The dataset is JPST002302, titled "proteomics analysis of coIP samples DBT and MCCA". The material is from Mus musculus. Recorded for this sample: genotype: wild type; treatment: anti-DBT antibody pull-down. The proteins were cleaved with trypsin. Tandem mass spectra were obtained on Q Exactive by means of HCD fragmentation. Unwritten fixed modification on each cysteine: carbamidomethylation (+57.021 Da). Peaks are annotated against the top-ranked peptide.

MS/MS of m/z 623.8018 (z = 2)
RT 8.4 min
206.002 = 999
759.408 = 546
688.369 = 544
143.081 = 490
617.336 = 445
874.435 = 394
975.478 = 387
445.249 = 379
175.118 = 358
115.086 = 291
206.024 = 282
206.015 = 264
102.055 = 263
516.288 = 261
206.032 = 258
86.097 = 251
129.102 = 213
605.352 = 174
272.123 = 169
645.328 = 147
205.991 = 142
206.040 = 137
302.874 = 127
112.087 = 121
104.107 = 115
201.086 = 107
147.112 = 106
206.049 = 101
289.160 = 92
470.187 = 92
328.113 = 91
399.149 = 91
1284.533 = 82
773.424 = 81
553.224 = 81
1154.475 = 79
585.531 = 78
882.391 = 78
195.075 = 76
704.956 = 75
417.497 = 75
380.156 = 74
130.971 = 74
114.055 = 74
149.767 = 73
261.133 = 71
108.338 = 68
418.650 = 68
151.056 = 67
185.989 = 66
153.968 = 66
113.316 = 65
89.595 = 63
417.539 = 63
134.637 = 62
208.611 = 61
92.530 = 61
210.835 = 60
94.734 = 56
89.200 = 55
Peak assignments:
y8: 759.408
y7: 688.369
b2: 143.081
y6: 617.336
y9: 874.435
y10: 975.478
y4: 445.249
y1: 175.118
a2: 115.086
Imm-E: 102.055
y5: 516.288
b3: 272.123
Imm-R-NH3: 112.087
internal-AE: 201.086
y2: 289.160
b5-H2O: 470.187
First choice: AAETDAATAGVNR
Confidence: 99%
Formula: C49H83N17O21
Mass error: -4.7 ppm
Explained intensity: 48%
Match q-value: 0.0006
Residues whose order the peaks leave open: G10-V11